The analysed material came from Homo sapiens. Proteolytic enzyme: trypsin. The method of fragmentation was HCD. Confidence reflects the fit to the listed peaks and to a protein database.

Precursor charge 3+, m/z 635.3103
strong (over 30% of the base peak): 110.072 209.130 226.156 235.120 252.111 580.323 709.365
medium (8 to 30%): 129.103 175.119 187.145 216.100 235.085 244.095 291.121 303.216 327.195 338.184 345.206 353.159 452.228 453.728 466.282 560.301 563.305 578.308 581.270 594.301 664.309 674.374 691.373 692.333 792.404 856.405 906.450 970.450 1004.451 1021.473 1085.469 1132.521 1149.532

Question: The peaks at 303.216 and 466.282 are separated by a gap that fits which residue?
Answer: The interval measures 163.066 and matches tyrosine (Y), residue mass 163.063.

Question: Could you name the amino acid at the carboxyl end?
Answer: The residue is lysine (K).

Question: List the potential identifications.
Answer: KPHNTIQDNM[Oxidation]ENYRK
Probability correct: 0.99

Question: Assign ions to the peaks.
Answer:
  303.216 y2
  466.282 y3
  580.323 y4
  709.365 y5
  856.405 y6
  970.450 y7
  1085.469 y8
  226.156 b2
  578.308 b5
  129.103 y1-H2O
  563.305 y4-NH3
  692.333 y5-NH3
  792.404 y6-CH4SO
  906.450 y7-CH4SO
  1021.473 y8-CH4SO
  1149.532 y9-CH4SO
  209.130 b2-NH3
  345.206 b3-H2O
  560.301 b5-H2O
  674.374 b6-NH3
  216.100 internal-NT
  235.120 internal-PH
  244.095 internal-QD
  252.111 internal-HN
  353.159 internal-HNT
  110.072 H immonium